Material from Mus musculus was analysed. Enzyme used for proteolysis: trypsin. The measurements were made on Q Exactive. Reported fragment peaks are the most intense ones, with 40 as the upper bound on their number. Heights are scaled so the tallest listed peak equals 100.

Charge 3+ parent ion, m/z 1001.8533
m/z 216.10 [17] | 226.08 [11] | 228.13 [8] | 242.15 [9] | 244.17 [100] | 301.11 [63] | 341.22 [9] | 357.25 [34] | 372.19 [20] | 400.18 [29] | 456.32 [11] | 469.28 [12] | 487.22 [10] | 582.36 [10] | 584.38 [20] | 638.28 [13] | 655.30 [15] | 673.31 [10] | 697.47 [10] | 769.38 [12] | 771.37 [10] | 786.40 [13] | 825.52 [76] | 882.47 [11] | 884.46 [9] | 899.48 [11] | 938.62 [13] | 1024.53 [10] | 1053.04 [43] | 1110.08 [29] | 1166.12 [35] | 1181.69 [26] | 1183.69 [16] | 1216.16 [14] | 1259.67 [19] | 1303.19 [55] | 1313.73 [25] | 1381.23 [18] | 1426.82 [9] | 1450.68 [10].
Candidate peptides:
1. NEGVSSVLLGASNAEQLMENIGAIQVLPK and a sodium ion in place of a proton (+21.982 Da), position not fixed by the fragments | probable
Protein's organism: Mus musculus
Explained peaks:
| m/z | ion |
|---|---|
| 216.10 | a2 |
| 226.08 | b2-H2O |
| 228.13 | int NI |
| 242.15 | int QL |
| 244.17 | y2 |
| 301.11 | b3 |
| 341.22 | int IQV |
| 357.25 | y3 |
| 372.19 | a4 |
| 400.18 | b4 |
| 456.32 | y4 |
| 487.22 | b5 |
| 584.38 | y5 |
| 655.30 | b7-H2O |
| 673.31 | b7 |
| 697.47 | y6 |
| 769.38 | b8-NH3 |
| 786.40 | b8 |
| 825.52 | y8 |
| 882.47 | b9-NH3 |
| 899.48 | b9 |
| 1024.53 | y19^2 |
| 1053.04 | y20^2 |
| 1166.12 | y22^2 |
| 1181.69 | y11 |
| 1450.68 | b15 |